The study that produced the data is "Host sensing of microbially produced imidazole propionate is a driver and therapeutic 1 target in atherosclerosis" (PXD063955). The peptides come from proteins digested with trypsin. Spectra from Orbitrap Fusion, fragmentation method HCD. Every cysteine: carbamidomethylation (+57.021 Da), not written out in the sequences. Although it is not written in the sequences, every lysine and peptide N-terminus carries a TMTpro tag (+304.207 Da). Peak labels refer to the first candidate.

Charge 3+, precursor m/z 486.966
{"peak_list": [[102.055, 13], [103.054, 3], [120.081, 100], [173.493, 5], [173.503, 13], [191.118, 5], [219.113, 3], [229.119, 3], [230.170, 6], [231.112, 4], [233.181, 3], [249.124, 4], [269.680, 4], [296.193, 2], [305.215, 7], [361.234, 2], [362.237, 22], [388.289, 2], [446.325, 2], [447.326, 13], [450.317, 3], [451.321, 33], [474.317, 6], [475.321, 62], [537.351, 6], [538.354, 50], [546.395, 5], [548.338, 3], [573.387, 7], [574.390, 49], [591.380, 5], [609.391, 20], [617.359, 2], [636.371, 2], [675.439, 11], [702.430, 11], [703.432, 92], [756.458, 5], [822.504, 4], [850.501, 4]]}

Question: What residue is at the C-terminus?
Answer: K (lysine).

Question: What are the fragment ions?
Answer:
102.055  imm(E)
120.081  imm(F)
191.118  internal-FA-CO
219.113  internal-FA
229.119  internal-VE
269.680  y2++
296.193  y3-H2O++
305.215  whole tag
362.237  b1
447.326  a2
451.321  y1
475.321  b2
538.354  y2
546.395  a3
574.390  b3
591.380  y3-H2O
609.391  y3
675.439  a4
703.432  b4
756.458  y4
822.504  a5
850.501  b5

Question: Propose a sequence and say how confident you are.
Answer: GIVEFASK
Estimated confidence: near certain

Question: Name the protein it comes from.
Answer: Splicing factor, proline- and glutamine-rich (Sfpq, Q8VIJ6), residues 406 to 413.